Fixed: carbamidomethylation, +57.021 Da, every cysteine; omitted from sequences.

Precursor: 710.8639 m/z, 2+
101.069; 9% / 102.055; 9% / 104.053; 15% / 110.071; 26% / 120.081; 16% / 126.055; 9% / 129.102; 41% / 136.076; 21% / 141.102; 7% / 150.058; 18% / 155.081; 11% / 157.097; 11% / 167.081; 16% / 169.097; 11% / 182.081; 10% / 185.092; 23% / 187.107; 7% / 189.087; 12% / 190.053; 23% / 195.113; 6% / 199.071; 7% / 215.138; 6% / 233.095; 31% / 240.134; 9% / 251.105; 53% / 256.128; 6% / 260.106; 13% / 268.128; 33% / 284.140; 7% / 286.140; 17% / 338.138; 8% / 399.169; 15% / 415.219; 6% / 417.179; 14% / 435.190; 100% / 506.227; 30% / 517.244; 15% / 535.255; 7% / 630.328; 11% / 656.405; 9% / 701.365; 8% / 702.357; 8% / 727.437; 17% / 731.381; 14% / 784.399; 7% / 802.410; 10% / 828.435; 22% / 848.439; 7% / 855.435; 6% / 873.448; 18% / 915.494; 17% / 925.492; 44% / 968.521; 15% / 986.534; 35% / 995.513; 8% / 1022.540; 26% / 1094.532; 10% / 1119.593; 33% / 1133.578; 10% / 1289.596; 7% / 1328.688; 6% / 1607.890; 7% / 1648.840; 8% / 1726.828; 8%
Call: MQKEITALAPSTM
Estimated confidence: 0.99
Formula: C60H105N15O20S2; Explained intensity: 46%; Bonds covered: 10 of 12; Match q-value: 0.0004
Peak labels: y1 = 150.058; y2 = 251.105; y3 = 338.138; y4 = 435.190; y5 = 506.227; b2 = 260.106; b4 = 517.244; b5 = 630.328; b6 = 731.381; b7 = 802.410; b8 = 915.494; b9 = 986.534; y2-H2O = 233.095; y4-H2O = 417.179; b7-H2O = 784.399; b9-H2O = 968.521; int APS = 256.128; int PST-H2O = 268.128; int PST = 286.140; int EITA = 415.219; immonium E = 102.055; immonium M = 104.053

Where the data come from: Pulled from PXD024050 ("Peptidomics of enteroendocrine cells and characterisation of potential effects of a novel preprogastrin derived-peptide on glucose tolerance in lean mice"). Organism of origin: Mus musculus. Measurement was carried out with no protease digestion. Instrument used: Q Exactive.